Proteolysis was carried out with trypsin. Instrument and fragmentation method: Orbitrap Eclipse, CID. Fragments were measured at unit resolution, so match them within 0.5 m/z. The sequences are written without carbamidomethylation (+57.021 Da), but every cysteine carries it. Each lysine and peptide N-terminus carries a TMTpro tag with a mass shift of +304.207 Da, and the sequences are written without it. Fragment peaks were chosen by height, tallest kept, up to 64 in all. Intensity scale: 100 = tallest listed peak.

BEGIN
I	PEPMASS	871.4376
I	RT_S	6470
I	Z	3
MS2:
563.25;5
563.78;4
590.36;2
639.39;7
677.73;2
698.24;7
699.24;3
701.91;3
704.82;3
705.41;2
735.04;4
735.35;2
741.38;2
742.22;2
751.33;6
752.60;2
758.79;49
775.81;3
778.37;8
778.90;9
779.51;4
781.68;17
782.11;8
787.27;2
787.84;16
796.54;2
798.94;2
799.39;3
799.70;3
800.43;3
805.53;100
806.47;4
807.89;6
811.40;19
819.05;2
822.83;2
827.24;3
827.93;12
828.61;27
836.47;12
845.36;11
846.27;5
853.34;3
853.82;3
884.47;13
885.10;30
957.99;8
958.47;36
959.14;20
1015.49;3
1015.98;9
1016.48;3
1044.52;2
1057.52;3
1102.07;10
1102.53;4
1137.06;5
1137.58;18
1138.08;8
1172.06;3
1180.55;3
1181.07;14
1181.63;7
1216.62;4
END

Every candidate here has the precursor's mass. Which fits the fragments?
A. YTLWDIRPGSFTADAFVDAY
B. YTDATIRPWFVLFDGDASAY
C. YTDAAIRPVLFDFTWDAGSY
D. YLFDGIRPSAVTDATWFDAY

Answer: B
The counts of b and y ions that match are 3 for A, 15 for B, 3 for C and 5 for D.

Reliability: almost certain, 99%
Interpreted peaks: y9 at 958.47, b17(2+) at 1137.58, b18(2+) at 1181.07, b12(2+) at 884.47, b11(2+) at 827.93, y8 at 845.36, b10(2+) at 778.90, b14(2+) at 1015.98, b13(2+) at 957.99, y7 at 698.24, y8 iso1 at 846.27, y7 iso1 at 699.24, y10 at 1057.52